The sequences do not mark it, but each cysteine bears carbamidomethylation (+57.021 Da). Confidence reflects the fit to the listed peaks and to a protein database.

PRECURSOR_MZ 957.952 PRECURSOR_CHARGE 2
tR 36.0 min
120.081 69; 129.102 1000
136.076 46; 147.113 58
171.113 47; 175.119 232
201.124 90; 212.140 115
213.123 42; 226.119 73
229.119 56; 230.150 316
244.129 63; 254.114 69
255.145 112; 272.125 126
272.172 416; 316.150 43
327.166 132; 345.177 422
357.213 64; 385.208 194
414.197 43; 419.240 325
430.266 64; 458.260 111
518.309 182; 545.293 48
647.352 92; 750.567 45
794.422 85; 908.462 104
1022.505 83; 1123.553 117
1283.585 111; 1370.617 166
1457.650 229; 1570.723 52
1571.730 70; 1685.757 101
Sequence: TKDLSSCTNNFEVFPR [0.99]
Modified residues: only the fixed ones; Intensity explained: 71%; Backbone bonds with an ion: 14 of 15; Neutral mass: 1913.889 Da
What each peak is: 120.081: immonium F, 175.119: y1, 201.124: internal LS, 212.140: b2-H2O, 213.123: b2-NH3, 229.119: internal DL, 230.150: b2, 244.129: internal KD, 255.145: y2-NH3, 272.172: y2, 316.150: internal DLS, 327.166: b3-H2O, 345.177: b3, 357.213: internal KDL, 419.240: y3, 430.266: a4, 458.260: b4, 518.309: y4, 545.293: b5, 647.352: y5, 794.422: y6, 908.462: y7, 1022.505: y8, 1123.553: y9, 1283.585: y10, 1370.617: y11, 1457.650: y12, 1570.723: y13, 1571.730: y13 isotope, 1685.757: y14

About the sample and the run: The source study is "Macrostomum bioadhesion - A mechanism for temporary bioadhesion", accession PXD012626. The sample was obtained from Macrostomum lignano. Sample conditions: strain: DV1. Protein cleavage by trypsin. The fragmentation method was HCD, and the measurements were made on Q Exactive.